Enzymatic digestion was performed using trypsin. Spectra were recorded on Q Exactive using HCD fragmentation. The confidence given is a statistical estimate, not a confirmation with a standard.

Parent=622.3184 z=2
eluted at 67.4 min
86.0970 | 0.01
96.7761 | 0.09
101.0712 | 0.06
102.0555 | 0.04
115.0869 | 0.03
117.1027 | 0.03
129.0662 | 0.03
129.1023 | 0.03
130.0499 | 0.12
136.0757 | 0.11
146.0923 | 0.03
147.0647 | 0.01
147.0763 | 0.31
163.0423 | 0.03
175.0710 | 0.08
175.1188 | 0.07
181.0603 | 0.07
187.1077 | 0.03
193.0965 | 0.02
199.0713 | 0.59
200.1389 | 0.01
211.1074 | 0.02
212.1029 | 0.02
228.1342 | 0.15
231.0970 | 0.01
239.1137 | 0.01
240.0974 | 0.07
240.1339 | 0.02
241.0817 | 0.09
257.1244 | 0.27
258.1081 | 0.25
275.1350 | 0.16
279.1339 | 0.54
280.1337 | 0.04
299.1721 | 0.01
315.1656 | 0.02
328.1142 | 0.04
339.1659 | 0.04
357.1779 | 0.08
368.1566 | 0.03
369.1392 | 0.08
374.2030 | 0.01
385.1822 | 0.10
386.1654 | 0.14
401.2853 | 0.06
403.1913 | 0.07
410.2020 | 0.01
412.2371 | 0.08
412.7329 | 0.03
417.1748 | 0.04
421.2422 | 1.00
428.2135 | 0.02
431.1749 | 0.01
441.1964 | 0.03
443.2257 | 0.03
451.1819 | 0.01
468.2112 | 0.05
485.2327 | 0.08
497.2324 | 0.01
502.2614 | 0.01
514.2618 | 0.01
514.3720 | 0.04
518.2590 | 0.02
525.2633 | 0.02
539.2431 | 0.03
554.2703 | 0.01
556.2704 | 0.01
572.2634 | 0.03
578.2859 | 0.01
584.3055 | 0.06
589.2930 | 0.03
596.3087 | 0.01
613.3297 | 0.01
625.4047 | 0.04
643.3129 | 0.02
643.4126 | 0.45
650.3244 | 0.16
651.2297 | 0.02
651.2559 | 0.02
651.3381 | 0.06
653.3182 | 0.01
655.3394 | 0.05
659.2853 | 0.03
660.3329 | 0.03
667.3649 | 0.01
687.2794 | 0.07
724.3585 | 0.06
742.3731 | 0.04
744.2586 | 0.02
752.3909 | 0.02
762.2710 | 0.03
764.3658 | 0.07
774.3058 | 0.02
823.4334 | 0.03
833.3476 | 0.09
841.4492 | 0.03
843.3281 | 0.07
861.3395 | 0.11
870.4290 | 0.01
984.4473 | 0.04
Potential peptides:
1. VQEQVASVQQQ, high
Precursor error: +1.5 ppm | Bonds covered: 9 of 10 | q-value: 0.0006 | Neutral mass: 1242.622 Da | Cleavage: one end was not made by the enzyme | Order taken from the database: V1-Q2
Fragment ions: 147.0763: y1; 257.1244: y2-H2O; 258.1081: y2-NH3; 275.1350: y2; 228.1342: b2; 386.1654: y3-NH3; 130.0499: y1-NH3; 385.1822: y3-H2O; 357.1779: b3; 485.2327: b4; 403.1913: y3; 584.3055: b5; 101.0712: imm(Q); 724.3585: b7-H2O; 468.2112: b4-NH3; 655.3394: b6; 339.1659: b3-H2O; 102.0555: imm(E); 742.3731: b7; 841.4492: b8; 572.2634: y5-NH3; 660.3329: y6; 129.0662: y1-H2O; 823.4334: b8-H2O; 589.2930: y5; 443.2257: SVQQ internal; 643.3129: y6-NH3; 315.1656: SVQ internal; 428.2135: EQVA internal; 211.1074: b2-NH3; 502.2614: y4; 299.1721: QVA internal; 200.1389: a2; 870.4290: y8-NH3